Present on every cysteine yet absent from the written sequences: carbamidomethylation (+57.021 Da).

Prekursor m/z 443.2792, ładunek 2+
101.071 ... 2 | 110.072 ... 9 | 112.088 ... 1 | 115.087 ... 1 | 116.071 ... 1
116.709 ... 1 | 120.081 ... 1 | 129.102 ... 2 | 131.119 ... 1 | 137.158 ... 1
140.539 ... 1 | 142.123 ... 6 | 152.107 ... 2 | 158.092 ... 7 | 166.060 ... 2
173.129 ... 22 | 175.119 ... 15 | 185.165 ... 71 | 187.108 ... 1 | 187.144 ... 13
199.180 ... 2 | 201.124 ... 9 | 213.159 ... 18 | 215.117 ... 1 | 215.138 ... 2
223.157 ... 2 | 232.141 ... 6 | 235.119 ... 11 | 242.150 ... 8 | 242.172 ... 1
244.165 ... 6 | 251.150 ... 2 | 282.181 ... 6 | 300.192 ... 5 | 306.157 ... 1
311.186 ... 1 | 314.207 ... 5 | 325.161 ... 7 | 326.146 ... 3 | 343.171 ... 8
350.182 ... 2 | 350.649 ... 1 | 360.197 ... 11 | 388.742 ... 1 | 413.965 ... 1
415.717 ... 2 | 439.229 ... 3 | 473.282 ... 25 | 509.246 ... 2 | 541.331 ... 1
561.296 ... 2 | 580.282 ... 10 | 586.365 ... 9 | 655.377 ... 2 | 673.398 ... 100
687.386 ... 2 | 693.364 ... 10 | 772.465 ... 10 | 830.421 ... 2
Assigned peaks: 175.119 y1 +R; 232.141 y2 +G; 360.197 y3 +Q; 473.282 y4 +I; 586.365 y5 +L; 673.398 y6 +S; 772.465 y7 +V; 213.159 b2 +LV; 300.192 b3 +S; 158.092 y1-NH3; 343.171 y3-NH3; 282.181 b3-H2O; 185.165 a2; 173.129 internal-SL-CO; 187.108 internal-VS; 201.124 internal-SL; 242.150 internal-IQ; 314.207 internal-SLI; 101.071 imm. Q; 112.088 imm. R-NH3
Best candidate: LVSLIQGR, 99%
Monoisotopic mass: 884.5444 Da; Error: -0.6 ppm; Explained intensity: 74%; Bond coverage: 7 of 7; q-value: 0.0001; Protein match: Nucleosome assembly protein (naf-1, F5HGC3); Protein positions: 60-67; Measured neutral mass: 884.544 Da

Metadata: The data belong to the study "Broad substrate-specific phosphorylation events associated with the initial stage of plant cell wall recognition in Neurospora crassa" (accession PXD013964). Sample from Neurospora crassa. Mycelia lysed, reduced, alkylated, trypsin digested, C18 desalted; 200 µg peptides enriched for phosphopeptides by Fe3+-NTA IMAC; label-free LC-MS/MS on Q Exactive (HF) for global and phospho-proteome. The digest was prepared with trypsin.